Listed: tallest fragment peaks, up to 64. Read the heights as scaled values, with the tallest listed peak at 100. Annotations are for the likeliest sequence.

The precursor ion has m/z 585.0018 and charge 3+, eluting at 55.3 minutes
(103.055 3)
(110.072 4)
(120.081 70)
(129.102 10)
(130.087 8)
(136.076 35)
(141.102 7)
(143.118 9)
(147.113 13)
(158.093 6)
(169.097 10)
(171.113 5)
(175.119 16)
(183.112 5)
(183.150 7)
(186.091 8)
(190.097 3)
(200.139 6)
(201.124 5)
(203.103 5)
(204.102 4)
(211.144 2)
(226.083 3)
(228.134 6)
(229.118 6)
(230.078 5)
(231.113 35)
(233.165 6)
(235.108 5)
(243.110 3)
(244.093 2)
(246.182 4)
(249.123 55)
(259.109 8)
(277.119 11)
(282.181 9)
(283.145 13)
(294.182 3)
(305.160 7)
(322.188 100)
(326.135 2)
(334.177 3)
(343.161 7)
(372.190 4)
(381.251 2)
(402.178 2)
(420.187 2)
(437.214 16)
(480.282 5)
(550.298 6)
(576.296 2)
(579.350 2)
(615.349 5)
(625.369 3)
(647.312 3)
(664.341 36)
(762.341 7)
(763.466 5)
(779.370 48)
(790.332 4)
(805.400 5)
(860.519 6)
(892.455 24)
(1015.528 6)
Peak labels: 129.102 -> y1-H2O, 130.087 -> y1-NH3, 143.118 -> a2, 147.113 -> y1, 171.113 -> b2, 246.182 -> y2, 576.296 -> y5, 625.369 -> b6, 805.400 -> y7
Sequence: GLVQNIIPLTQNESVK
Confidence in the match: 0.90
Formula: C77H133N21O25
Precursor mass error: +3.1 ppm
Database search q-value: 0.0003
Protein match: Carboxyl-terminal protease (TPE_1680, S5ZNK7)
Residues: 335-350
Observed mass: 1751.984 Da
Residues the ladder does not order: G1-L2, V3-I6, I7-L9, T10-Q11, N12-S14

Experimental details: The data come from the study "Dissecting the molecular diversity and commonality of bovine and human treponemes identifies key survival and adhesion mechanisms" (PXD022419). Sample conditions: organism: Treponema pedis; material: cell pellet. Digestion: trypsin. The spectra were recorded on Q Exactive.